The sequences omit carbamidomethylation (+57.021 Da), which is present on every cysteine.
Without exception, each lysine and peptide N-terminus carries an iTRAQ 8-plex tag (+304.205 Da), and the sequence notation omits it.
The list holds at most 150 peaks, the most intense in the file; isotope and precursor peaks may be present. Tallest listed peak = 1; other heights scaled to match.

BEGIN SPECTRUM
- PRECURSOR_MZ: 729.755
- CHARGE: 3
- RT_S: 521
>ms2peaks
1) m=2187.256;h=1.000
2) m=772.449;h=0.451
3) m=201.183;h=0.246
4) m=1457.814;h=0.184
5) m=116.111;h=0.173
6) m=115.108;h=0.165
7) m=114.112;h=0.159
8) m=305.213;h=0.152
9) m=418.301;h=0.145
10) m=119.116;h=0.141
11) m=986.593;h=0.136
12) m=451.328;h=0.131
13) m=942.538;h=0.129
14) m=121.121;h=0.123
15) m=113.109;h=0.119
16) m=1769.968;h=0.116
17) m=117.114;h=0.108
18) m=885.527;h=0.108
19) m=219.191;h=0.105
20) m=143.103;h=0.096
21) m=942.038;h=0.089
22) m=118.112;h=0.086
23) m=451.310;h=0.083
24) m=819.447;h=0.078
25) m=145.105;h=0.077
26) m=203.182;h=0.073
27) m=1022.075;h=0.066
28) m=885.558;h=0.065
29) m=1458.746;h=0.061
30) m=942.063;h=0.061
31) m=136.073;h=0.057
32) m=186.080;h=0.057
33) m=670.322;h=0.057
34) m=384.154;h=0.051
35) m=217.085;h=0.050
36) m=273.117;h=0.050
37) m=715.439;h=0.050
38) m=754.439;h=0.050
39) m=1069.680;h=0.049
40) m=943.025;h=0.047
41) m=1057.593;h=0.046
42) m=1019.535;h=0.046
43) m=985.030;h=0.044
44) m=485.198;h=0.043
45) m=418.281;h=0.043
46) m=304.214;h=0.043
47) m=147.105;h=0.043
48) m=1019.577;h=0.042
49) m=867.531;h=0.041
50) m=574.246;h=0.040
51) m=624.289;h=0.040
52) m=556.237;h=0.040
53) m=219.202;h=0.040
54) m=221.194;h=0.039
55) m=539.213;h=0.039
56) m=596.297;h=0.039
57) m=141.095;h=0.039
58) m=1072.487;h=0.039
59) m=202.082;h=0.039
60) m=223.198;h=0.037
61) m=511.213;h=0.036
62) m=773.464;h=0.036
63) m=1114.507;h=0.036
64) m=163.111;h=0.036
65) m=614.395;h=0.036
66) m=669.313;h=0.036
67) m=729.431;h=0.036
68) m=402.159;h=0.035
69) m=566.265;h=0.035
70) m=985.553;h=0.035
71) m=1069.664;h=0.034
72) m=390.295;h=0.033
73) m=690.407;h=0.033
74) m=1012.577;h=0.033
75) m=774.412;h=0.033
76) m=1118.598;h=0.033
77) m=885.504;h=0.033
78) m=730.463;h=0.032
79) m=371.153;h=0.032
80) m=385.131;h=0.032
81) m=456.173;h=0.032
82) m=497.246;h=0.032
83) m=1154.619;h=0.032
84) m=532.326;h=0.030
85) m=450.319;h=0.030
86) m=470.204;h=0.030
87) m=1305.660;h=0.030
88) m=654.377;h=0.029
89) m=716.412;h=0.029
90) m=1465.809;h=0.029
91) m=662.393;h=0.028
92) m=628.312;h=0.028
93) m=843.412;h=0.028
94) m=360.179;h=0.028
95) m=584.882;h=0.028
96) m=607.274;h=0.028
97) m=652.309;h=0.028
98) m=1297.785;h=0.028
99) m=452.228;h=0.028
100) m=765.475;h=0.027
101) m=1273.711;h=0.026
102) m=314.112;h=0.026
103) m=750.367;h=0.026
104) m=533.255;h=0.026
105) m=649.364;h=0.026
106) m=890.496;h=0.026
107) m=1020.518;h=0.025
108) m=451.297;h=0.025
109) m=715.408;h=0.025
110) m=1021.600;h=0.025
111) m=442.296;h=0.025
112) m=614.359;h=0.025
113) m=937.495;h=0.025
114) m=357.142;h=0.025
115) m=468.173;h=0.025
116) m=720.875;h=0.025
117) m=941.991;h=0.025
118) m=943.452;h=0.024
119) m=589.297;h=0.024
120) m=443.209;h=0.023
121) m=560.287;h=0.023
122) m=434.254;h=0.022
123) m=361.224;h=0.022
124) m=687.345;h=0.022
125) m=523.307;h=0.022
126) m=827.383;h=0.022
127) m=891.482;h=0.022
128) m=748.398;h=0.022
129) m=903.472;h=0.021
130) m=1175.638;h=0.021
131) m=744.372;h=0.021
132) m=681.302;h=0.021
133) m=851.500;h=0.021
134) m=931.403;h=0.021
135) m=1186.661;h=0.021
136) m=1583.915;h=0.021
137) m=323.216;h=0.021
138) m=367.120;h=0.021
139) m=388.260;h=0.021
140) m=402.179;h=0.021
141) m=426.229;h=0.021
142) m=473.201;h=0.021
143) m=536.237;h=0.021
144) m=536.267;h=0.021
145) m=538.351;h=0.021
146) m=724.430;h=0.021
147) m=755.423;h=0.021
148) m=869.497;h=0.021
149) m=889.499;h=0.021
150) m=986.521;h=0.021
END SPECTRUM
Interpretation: IGGASEAEVGEKK
How sure: fairly high
Other contenders: none in contention
Modified residues: only the fixed ones | Elemental formula: C74[13C]21H163N24[15N]3O30 | Calculated mass: 2186.2675 Da | Intensity explained: 23% | Precursor neutral mass: 2186.243 Da | Residues the ladder does not order: G2-S5, E11-K12
Fragment matches: [(113.109, "reporter"), (114.112, "reporter"), (115.108, "reporter"), (116.111, "reporter"), (117.114, "reporter"), (118.112, "reporter"), (119.116, "reporter"), (121.121, "reporter"), (305.213, "whole tag"), (390.295, "a(1)"), (418.301, "b(1)"), (451.310, "y(1)"), (584.882, "y(5)^2+"), (690.407, "b(5)"), (819.447, "b(6)"), (885.504, "y(12)^2+"), (890.496, "b(7)"), (1019.535, "b(8)"), (1069.680, "y(4)"), (1118.598, "b(9)"), (1175.638, "b(10)"), (1297.785, "y(6)"), (1769.968, "y(12)")]

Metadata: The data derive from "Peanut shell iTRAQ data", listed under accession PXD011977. The sample comes from Arachis hypogaea. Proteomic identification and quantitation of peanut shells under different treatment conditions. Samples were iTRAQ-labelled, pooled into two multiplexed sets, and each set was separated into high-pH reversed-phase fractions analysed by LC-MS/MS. Sample conditions: run type: fraction series; material: shell; extract: high-pH reversed-phase peptide fraction; itraq channels: mixed treatment conditions. Digest: trypsin. Source instrument: TripleTOF 5600.